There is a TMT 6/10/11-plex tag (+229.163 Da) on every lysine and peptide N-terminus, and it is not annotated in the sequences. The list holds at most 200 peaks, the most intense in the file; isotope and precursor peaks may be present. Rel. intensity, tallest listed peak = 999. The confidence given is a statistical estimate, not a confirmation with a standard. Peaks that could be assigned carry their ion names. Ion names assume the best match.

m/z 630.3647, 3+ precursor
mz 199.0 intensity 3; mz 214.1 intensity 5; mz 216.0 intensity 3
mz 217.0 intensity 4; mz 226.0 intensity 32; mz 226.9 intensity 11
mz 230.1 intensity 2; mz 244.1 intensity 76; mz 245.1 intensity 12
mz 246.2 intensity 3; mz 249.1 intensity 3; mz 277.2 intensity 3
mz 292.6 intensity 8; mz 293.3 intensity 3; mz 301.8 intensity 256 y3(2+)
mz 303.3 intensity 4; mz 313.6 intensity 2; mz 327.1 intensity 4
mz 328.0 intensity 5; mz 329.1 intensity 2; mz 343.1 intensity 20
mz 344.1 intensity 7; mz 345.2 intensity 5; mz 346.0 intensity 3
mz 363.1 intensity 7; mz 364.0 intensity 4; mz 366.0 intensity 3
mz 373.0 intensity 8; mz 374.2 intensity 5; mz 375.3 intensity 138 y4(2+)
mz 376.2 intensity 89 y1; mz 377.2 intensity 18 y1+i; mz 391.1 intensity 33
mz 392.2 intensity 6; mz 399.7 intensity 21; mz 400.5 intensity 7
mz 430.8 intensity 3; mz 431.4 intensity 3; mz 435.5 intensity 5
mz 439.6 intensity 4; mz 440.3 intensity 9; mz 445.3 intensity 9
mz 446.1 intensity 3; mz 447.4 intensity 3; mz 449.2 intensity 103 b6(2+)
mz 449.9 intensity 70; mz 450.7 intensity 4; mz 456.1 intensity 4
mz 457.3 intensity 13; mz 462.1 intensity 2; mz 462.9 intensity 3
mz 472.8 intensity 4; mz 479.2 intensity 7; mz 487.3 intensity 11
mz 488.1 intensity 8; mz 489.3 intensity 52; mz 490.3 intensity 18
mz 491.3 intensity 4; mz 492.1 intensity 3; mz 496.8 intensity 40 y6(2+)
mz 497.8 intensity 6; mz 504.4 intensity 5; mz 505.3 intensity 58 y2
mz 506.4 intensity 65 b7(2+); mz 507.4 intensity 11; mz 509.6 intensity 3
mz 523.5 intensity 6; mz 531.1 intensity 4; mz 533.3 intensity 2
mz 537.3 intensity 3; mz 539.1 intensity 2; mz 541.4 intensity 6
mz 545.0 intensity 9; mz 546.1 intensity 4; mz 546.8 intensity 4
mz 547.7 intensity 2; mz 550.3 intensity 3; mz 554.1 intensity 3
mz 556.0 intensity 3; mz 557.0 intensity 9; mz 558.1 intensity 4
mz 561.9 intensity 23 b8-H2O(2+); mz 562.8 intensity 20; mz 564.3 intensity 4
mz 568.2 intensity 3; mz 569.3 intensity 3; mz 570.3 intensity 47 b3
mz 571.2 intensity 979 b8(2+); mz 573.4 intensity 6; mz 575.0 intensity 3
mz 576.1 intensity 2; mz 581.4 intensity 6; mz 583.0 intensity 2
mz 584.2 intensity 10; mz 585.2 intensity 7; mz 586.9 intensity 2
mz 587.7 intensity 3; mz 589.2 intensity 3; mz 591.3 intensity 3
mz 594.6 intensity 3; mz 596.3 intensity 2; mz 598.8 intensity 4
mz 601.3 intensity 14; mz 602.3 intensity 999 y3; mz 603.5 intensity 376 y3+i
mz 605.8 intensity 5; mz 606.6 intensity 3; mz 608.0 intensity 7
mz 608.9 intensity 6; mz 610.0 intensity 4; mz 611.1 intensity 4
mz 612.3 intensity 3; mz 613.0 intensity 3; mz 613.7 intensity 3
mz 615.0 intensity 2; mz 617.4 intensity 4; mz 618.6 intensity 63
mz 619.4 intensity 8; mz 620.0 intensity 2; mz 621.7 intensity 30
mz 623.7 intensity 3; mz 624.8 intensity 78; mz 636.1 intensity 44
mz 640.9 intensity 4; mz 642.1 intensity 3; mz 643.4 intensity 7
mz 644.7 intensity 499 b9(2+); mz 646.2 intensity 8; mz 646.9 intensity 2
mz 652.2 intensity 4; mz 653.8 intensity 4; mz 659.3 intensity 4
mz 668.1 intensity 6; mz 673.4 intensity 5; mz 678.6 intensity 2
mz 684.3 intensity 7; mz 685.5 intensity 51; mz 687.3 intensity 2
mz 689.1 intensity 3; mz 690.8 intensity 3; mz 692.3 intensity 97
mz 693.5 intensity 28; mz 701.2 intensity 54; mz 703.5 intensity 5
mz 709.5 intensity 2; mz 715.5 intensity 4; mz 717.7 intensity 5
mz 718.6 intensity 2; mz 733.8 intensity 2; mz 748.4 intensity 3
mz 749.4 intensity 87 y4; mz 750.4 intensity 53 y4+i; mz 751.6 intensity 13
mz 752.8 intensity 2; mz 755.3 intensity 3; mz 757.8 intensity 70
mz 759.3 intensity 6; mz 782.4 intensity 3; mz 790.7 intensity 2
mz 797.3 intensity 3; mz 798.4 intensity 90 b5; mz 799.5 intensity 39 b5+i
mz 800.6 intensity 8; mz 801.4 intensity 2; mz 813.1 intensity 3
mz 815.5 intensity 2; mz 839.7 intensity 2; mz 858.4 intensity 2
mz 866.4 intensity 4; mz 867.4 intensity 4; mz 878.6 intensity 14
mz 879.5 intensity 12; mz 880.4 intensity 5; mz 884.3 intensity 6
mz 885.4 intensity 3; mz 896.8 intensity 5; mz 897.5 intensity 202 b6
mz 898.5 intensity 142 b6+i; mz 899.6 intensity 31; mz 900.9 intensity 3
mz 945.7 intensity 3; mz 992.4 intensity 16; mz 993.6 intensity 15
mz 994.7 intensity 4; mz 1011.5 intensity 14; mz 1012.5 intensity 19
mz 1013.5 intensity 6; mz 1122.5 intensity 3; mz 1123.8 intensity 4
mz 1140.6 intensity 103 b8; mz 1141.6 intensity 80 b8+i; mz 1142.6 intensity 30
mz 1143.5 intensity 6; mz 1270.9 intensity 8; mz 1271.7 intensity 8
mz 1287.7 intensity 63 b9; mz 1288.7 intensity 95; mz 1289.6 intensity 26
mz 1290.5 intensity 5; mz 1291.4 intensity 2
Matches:
* NILDLVNEFPEK, 99%
Modified residues: only the fixed ones
Chemical formula: C81[13C]8H143N17[15N]2O25
Mass error: +0.6 ppm
Intensity explained: 72%
Bonds covered: 8 of 11
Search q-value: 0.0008
Protein: Oxidoreductase NAD-binding domain-containing protein 1 (OXNAD1, Q96HP4)
Observed mass: 1888.072 Da
Order not fixed by the main ion series: N1-L3, D4-L5

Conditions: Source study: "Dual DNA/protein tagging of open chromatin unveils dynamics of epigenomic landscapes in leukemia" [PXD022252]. This one is from Homo sapiens. Sample conditions: material: nuclear lysate; extract: streptavidin enrichment of biotin-tagged chromatin proteins. Protease for the digest: trypsin. Spectra were recorded on LTQ Orbitrap using CID fragmentation. Fragments were measured at unit resolution, so match them within 0.5 m/z.